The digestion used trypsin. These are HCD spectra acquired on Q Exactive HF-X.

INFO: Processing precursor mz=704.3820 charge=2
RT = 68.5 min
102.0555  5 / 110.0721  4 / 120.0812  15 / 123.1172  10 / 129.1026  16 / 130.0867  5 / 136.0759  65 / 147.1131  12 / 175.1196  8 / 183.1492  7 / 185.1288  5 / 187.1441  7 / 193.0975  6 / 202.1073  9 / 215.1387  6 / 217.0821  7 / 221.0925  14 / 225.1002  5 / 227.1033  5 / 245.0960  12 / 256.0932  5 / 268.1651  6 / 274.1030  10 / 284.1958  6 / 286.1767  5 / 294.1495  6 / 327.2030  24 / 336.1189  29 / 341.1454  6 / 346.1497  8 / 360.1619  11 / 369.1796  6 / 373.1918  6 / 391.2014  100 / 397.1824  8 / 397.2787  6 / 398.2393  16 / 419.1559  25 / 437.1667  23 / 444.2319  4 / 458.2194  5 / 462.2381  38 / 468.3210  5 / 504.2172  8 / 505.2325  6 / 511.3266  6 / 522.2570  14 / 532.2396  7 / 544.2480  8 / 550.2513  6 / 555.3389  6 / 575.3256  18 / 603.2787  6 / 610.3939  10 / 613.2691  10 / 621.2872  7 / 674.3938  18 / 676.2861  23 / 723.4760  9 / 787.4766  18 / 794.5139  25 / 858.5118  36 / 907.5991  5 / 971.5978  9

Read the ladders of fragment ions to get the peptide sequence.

Neutral mass 1406.749 Da (precursor m/z 704.3820, 2+).

Here is the y series, read from the C-terminus and starting from water plus a proton (19.018):
y1 147.1131: +128.0953 = K
y2 294.1495: +147.0364 = M(+15.99)
y3 391.2014: +97.0519 = P
y4 462.2381: +71.0367 = A
y5 575.3256: +113.0875 = L/I
y6 674.3938: +99.0682 = V
y7 787.4766: +113.0828 = L/I
y8 858.5118: +71.0352 = A
y9 971.5978: +113.0860 = L/I
What is left from the last y ion to MH+: 436.16 = a stretch of undetermined residues

b ladder from the N-terminus, baseline proton = 1.007:
b2 221.0925: +220.0852 = a gap consistent with G + Y
b3 336.1189: +115.0264 = D
b4 437.1667: +101.0478 = T
b5 550.2513: +113.0846 = L/I
b6 621.2872: +71.0359 = A

Partial sequence: [220.0852 Da]DTLALVLAPM[+15.9949]K. I and L are not distinguished.

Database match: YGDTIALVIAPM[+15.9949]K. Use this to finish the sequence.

YG accounts for the 220.0852 gap (calc. 220.085).
Whole peptide: calculated 1406.748 Da, measured 1406.749.

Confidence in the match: very strong
Ions assigned: y1 = 147.1131 | y2 = 294.1495 | y3 = 391.2014 | y4 = 462.2381 | y5 = 575.3256 | y6 = 674.3938 | y7 = 787.4766 | y8 = 858.5118 | y9 = 971.5978 | b2 = 221.0925 | b3 = 336.1189 | b4 = 437.1667 | b5 = 550.2513 | b6 = 621.2872 | y1-H2O = 129.1026 | y1-NH3 = 130.0867 | y3-CH4SO = 327.2030 | y3-H2O = 373.1918 | y4-CH4SO = 398.2393 | y5-CH4SO = 511.3266 | y6-CH4SO = 610.3939 | y7-CH4SO = 723.4760 | y8-CH4SO = 794.5139 | y9-CH4SO = 907.5991 | b4-H2O = 419.1559 | b5-H2O = 532.2396 | b6-H2O = 603.2787 | a2 = 193.0975 | a5 = 522.2570 | int(IA) = 185.1288 | int(TI-CO) = 187.1441 | int(TI) = 215.1387 | int(DT) = 217.0821 | int(PM[+15.9949]) = 245.0960 | int(GDT-H2O) = 256.0932 | int(TIA-H2O) = 268.1651 | int(GDT) = 274.1030 | int(ALV) = 284.1958 | int(TIA) = 286.1767 | int(IALV) = 397.2787 | immonium Y = 136.0759